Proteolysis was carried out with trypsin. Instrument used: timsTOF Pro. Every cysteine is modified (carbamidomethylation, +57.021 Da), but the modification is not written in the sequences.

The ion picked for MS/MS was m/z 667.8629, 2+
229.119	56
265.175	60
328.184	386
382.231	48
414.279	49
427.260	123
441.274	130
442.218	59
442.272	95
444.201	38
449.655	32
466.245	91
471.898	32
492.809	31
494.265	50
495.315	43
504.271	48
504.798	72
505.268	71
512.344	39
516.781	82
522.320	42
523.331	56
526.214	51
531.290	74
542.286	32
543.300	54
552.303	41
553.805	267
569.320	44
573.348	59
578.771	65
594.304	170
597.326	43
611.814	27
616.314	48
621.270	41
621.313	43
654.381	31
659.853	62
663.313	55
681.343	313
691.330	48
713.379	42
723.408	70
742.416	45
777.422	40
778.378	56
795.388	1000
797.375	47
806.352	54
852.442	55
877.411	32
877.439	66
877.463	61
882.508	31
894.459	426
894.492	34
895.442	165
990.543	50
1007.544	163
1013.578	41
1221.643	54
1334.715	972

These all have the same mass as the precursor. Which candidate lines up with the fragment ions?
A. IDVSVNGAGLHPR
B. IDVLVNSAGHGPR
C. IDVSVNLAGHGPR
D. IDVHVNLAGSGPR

Option: B; peptide: IDVLVNSAGHGPR. Count the b and y ions that match: 7 for A, 13 for B, 8 for C and 6 for D.

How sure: high, 99%
Peaks accounted for: b2 = 229.119 | b3 = 328.184 | b4 = 441.274 | y4 = 466.245 | y10++ = 504.271 | b5-H2O = 522.320 | y11++ = 553.805 | y6 = 594.304 | b6 = 654.381 | y7 = 681.343 | b7-H2O = 723.408 | y8 = 795.388 | b9-NH3 = 852.442 | y9-NH3 = 877.439 | y9 = 894.459 | y10 = 1007.544 | y12 = 1221.643 | p = 1334.715